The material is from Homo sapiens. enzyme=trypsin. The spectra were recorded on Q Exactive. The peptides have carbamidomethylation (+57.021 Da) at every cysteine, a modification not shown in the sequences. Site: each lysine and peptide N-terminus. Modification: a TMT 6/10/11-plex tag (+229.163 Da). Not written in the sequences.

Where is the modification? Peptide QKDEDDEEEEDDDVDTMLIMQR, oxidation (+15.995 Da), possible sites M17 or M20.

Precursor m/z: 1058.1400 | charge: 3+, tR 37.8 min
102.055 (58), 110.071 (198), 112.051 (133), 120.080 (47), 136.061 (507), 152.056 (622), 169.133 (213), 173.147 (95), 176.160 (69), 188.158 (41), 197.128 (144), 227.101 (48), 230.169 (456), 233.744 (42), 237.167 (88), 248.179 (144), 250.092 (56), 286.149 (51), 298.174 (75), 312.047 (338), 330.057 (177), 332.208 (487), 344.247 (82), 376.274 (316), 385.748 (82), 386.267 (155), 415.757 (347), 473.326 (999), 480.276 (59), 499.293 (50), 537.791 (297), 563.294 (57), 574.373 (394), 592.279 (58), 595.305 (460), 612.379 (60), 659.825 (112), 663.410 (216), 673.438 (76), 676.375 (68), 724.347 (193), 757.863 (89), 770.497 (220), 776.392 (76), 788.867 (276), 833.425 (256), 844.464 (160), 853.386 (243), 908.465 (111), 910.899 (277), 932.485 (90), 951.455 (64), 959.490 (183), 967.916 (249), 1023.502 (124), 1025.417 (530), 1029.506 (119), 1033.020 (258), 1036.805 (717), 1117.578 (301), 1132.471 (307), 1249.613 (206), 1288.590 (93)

Compatible with y4 at 563.294 and y5 at 676.375: M20. Not compatible: M17. The modification is placed on M20, which gives QKDEDDEEEEDDDVDTMLIM(ox)QR.

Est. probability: 98%
Peaks accounted for: [(563.294, "y4"), (676.375, "y5"), (908.465, "y7"), (415.757, "b3^2"), (480.276, "b4^2"), (537.791, "b5^2"), (595.305, "b6^2"), (659.825, "b7^2"), (724.347, "b8^2"), (788.867, "b9^2"), (853.386, "b10^2"), (910.899, "b11^2"), (286.149, "y2-17"), (499.293, "y4-64"), (612.379, "y5-64"), (844.464, "y7-64"), (959.490, "y8-64"), (1036.805, "p-64^3"), (102.055, "E immonium"), (230.169, "intact tag")]